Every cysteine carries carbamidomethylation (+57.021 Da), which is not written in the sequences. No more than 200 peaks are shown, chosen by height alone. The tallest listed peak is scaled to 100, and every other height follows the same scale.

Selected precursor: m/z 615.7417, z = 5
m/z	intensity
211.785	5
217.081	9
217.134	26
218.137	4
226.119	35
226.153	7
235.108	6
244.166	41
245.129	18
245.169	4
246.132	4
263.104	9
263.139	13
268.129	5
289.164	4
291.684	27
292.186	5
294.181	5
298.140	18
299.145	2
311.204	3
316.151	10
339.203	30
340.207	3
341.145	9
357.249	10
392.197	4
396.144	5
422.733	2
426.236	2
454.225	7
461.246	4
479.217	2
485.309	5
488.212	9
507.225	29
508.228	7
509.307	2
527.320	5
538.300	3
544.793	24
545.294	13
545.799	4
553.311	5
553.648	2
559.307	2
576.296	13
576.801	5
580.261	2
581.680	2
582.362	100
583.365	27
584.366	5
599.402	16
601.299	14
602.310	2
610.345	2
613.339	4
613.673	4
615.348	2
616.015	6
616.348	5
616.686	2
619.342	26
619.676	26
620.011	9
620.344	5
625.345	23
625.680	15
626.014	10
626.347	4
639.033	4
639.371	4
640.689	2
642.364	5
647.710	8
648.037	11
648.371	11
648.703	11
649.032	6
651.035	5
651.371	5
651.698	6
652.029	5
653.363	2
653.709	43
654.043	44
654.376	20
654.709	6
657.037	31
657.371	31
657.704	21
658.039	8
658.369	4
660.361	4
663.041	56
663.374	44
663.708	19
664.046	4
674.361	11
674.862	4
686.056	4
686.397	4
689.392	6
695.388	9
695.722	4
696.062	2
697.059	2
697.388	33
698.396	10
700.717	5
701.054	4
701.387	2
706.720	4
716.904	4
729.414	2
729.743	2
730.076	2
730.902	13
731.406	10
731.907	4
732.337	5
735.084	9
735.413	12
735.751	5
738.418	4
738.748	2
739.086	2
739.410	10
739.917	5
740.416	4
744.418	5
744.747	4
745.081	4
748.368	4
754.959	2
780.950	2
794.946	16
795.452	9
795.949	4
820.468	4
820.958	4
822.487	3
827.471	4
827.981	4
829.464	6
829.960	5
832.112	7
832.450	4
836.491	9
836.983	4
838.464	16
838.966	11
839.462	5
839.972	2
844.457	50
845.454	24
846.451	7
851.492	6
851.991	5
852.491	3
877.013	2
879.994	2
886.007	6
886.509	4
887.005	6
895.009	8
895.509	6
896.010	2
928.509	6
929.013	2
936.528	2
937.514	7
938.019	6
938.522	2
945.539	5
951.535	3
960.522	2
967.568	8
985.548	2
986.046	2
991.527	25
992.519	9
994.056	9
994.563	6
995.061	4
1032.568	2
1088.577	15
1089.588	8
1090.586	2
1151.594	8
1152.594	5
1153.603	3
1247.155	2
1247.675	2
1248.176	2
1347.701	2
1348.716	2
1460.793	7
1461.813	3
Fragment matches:
* 244.166 = y(2)
* 357.249 = y(3)
* 485.309 = y(4)
* 582.362 = y(5)
* 291.684 = y(5)²⁺
* 697.388 = y(6)
* 844.457 = y(7)
* 422.733 = y(7)²⁺
* 991.527 = y(8)
* 1088.577 = y(9)
* 544.793 = y(9)²⁺
* 217.081 = b(2)
* 316.151 = b(3)
* 479.217 = b(4)
* 580.261 = b(5)
* 461.246 = b(8)²⁺
* 1151.594 = b(10)
* 576.296 = b(10)²⁺
* 1347.701 = b(12)
* 674.361 = b(12)²⁺
* 1460.793 = b(13)
* 730.902 = b(13)²⁺
* 794.946 = b(14)²⁺
* 838.464 = b(15)²⁺
* 559.307 = b(15)³⁺
* 937.514 = b(17)²⁺
* 625.345 = b(17)³⁺
* 994.056 = b(18)²⁺
* 663.041 = b(18)³⁺
* 695.388 = b(19)³⁺
* 744.418 = b(20)³⁺
* 1247.155 = b(22)²⁺
* 226.153 = y(2)-H2O
* 298.140 = b(3)-H2O
* 829.464 = b(15)-H2O²⁺
* 928.509 = b(17)-H2O²⁺
* 985.548 = b(18)-NH3²⁺
* 217.134 = internal PF-CO
* 226.119 = internal PQ
* 235.108 = internal FD-CO
* 245.129 = internal PF
* 263.104 = internal FD
* 263.139 = internal VY
* 339.203 = internal PQI
* 341.145 = internal DPQ
* 392.197 = internal PFF
* 488.212 = internal FDPQ
* 507.225 = internal PFFD
* 732.337 = internal PFFDPQ
* 218.137 = internal PF-CO 13C
* 245.169 = y(2) 13C
* 246.132 = internal PF 13C
* 292.186 = y(5)²⁺ 13C
* 299.145 = b(3)-H2O 13C
* 340.207 = internal PQI 13C
* 508.228 = internal PFFD 13C
* 545.294 = y(9)²⁺ 13C
* 545.799 = y(9)²⁺ 13C2
* 576.801 = b(10)²⁺ 13C
* 583.365 = y(5) 13C
* 584.366 = y(5) 13C2
* 625.680 = b(17)³⁺ 13C
* 626.014 = b(17)³⁺ 13C2
* 626.347 = b(17)³⁺ 13C3
* 663.374 = b(18)³⁺ 13C
* 663.708 = b(18)³⁺ 13C2
* 664.046 = b(18)³⁺ 13C3
* 674.862 = b(12)²⁺ 13C
* 695.722 = b(19)³⁺ 13C
* 696.062 = b(19)³⁺ 13C2
* 698.396 = y(6) 13C
* 731.406 = b(13)²⁺ 13C
* 731.907 = b(13)²⁺ 13C2
* 744.747 = b(20)³⁺ 13C
* 745.081 = b(20)³⁺ 13C2
* 795.452 = b(14)²⁺ 13C
* 795.949 = b(14)²⁺ 13C2
* 829.960 = b(15)-H2O²⁺ 13C
* 838.966 = b(15)²⁺ 13C
* 839.462 = b(15)²⁺ 13C2
* 845.454 = y(7) 13C
* 846.451 = y(7) 13C2
* 929.013 = b(17)-H2O²⁺ 13C
* 938.019 = b(17)²⁺ 13C
* 938.522 = b(17)²⁺ 13C2
* 986.046 = b(18)-NH3²⁺ 13C
* 994.563 = b(18)²⁺ 13C
* 995.061 = b(18)²⁺ 13C2
* 1089.588 = y(9) 13C
* 1090.586 = y(9) 13C2
* 1152.594 = b(10) 13C
* 1153.603 = b(10) 13C2
* 1348.716 = b(12) 13C
Proposed sequence: DTVYTKGRVMPVLKSPTIPFFDPQIPK
Confidence: confident
Modified residues: none | Chemical formula: C144H228N34O38S | Error: +1.5 ppm | Bond coverage: 19 of 26 | Source protein: Beta-casein (CSN2, P05814) | Position in protein: 106-132 | Organism: Homo sapiens | Neutral mass: 3073.672 Da | Order not fixed by the main ion series: D1-T2, K6-R8, V9-M10, P11-V12, P16-T17, P26-K27

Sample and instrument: Species sampled: Homo sapiens. Experimental condition: material: breast milk. Peptides were generated by digestion with trypsin. Fragmentation | HCD.